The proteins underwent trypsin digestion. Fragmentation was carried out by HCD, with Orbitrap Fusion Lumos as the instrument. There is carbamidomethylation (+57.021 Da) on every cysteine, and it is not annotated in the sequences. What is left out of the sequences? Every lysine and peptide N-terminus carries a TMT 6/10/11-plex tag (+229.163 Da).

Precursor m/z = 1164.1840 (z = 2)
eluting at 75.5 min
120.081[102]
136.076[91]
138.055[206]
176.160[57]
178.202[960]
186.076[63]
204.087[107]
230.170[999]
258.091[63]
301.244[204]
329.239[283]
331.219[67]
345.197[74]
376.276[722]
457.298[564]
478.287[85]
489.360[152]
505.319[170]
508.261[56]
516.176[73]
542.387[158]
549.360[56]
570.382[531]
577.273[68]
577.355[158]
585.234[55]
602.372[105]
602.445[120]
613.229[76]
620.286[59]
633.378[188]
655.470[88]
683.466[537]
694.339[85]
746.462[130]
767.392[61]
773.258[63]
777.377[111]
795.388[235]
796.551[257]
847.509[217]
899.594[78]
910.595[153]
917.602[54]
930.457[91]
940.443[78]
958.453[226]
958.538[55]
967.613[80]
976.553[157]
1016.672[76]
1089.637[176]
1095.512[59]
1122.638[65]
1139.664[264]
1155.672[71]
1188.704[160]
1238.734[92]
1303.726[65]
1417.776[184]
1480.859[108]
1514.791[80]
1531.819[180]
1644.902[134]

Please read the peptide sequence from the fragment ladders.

In neutral form, the 2+ precursor at m/z 1164.1840 has a mass of 2326.353 Da.

Start at 19.018 (water plus a proton) and follow the y series from the C-terminus:
y1 376.276: +357.258 = K(+229.16)
y2 505.319: +129.043 = E
y3 633.378: +128.059 = Q
y4 746.462: +113.084 = L/I
y5 847.509: +101.047 = T
y6 976.553: +129.044 = E
y7 1089.637: +113.084 = L/I
y8 1188.704: +99.067 = V
y9 1303.726: +115.022 = D
y 1417.776: +114.050 = a gap consistent with N, or G + G
y 1531.819: +114.043 = N
y 1644.902: +113.083 = L/I
From the final y ion to the full peptide (MH+): 682.46 = an unresolved gap

The b series is read from the N-terminus and starts from a proton (1.007):
b1 329.239: +328.232 = V with the terminal +229.16
b2 457.298: +128.059 = Q
b3 570.382: +113.084 = L/I
b4 683.466: +113.084 = L/I
b5 796.551: +113.085 = L/I
b6 910.595: +114.044 = N
b7 967.613: +57.018 = G
b9 1139.664: +172.051 = a gap, perhaps D + G
b10 1238.734: +99.070 = V
b12 1480.859: +242.125 = a gap, perhaps E + L/I

The complement of y 1303.726 lies 57.03 from b 967.613: G

So the match is VQLLLNGGDVLETLQEK, and its mass works out to 2326.351 Da. The steps do not tell L from I, so the letters chosen there are not shown by the ladders.

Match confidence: 99%
Fragment matches:
intact tag: 230.170
a1: 301.244
b1: 329.239
y1: 376.276
b2: 457.298
y2: 505.319
a3: 542.387
b3: 570.382
y3: 633.378
a4: 655.470
b4: 683.466
y4: 746.462
b5: 796.551
y5: 847.509
b6: 910.595
y6-H2O: 958.538
b7: 967.613
y6: 976.553
y7: 1089.637
b9-NH3: 1122.638
b9: 1139.664
parent-NH3++: 1155.672
y8: 1188.704
b10: 1238.734
y9: 1303.726
y11: 1417.776
b12: 1480.859
y12-NH3: 1514.791
y12: 1531.819
y13: 1644.902